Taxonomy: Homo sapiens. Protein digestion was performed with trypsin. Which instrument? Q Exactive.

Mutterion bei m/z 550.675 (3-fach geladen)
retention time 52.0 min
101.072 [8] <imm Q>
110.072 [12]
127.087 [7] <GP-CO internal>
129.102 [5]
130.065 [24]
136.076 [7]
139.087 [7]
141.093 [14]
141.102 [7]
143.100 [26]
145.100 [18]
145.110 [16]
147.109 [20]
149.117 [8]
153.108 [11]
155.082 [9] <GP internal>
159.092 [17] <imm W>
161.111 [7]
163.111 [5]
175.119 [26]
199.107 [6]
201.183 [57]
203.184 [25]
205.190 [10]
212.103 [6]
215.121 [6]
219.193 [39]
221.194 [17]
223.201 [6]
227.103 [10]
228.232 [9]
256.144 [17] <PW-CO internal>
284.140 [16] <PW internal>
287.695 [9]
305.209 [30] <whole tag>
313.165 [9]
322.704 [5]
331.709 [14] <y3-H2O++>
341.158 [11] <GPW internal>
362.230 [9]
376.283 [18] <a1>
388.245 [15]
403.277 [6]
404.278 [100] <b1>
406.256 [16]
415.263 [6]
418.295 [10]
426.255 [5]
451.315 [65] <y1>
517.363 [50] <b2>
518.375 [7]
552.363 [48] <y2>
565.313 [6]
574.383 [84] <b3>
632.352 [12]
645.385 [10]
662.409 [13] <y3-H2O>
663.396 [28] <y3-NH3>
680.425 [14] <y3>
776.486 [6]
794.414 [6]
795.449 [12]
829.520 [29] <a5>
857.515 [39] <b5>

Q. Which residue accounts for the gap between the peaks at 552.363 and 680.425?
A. A residue mass of 128.059, that of glutamine (Q), matches the observed gap of 128.062.

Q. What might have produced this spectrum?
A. (+304.21)-VIGPWIQTK(+304.21)
Match probability: 99%

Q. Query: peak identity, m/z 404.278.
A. The signal at m/z 404.278 is annotated b1: the first residue (V), charge 1+.

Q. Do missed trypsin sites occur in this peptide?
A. The peptide contains none.

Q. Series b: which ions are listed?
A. b1, b2, b3 and b5.